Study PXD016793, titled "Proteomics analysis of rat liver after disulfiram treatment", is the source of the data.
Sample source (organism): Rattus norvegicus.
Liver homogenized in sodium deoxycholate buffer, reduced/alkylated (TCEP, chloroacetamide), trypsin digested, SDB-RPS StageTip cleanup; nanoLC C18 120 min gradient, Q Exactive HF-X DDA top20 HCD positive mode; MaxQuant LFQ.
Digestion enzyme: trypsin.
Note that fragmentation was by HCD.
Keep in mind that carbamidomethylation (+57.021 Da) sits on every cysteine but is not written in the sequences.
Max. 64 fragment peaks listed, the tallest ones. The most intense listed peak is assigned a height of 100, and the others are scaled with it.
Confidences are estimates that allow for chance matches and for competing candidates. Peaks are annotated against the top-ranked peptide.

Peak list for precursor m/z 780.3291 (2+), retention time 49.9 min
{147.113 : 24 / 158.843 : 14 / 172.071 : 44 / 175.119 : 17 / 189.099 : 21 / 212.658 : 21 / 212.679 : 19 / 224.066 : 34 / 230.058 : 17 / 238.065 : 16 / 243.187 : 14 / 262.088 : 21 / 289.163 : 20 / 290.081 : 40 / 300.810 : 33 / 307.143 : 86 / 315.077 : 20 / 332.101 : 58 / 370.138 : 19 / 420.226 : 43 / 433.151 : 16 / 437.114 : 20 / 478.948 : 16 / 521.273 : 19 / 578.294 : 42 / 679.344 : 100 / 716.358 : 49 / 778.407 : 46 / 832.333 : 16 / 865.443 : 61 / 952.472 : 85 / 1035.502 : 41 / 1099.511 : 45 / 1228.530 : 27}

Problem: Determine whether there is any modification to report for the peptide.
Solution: Yes, it carries oxidation on M5.

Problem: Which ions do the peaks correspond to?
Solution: 147.113 -> y1; 172.071 -> b2; 262.088 -> internal CE-CO; 290.081 -> internal CE; 307.143 -> y2; 315.077 -> b3-NH3; 332.101 -> b3; 420.226 -> y3; 437.114 -> internal CEM(+15.99); 521.273 -> y4; 578.294 -> y5; 679.344 -> y6; 778.407 -> y7; 865.443 -> y8; 952.472 -> y9; 1099.511 -> y10

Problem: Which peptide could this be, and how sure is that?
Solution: GNCEM(+15.99)SSVTGTLCK
Conf.: 99%
Alternative assignments: none close

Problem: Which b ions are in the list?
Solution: b2 and b3.

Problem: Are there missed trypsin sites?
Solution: Zero.

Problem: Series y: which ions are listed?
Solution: y1, y2, y3, y4, y5, y6, y7, y8, y9 and y10.

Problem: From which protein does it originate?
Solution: CD302 antigen (Cd302, Q5FVR3), residues 138 to 151.